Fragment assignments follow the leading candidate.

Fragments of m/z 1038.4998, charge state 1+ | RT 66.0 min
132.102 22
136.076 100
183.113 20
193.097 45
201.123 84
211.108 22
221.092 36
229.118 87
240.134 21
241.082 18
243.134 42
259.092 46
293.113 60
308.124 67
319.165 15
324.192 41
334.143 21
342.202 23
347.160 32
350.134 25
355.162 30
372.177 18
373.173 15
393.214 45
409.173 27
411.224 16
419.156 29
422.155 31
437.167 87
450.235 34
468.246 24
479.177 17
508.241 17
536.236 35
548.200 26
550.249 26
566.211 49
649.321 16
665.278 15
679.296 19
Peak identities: 132.102 is y_1+ | 229.118 is b_2+ | 342.202 is b_3+ | 649.321 is b_6+ | 243.134 is y_2-H2O+ | 372.177 is y_3-H2O+ | 679.296 is y_6-H2O+ | 411.224 is b_4-H2O+ | 468.246 is b_5-H2O+ | 201.123 is a_2+ | 308.124 is int. SGY | 350.134 is int. GYE | 422.155 is int. YEE | 437.167 is int. SGYE | 479.177 is int. GYEE | 136.076 is imm(Y)
Call: EVISGYEEL
P(correct): 0.99
PTMs: none | Molecular formula: C46H71N9O18 | Calculated monoisotopic mass: 1037.4917 Da | Precursor mass error: +0.8 ppm | Bonds covered: 4 of 8 | Organism: Homo sapiens

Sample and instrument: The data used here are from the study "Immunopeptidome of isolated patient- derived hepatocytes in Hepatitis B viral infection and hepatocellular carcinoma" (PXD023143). Origin (species): Homo sapiens. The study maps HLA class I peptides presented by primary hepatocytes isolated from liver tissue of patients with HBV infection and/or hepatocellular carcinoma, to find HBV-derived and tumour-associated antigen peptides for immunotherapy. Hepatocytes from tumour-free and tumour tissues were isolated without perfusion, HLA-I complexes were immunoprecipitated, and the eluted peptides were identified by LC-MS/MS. Was there a digestion step? No, the peptides were measured without protease treatment. The spectra come from Orbitrap Fusion Lumos, and fragmentation was by HCD.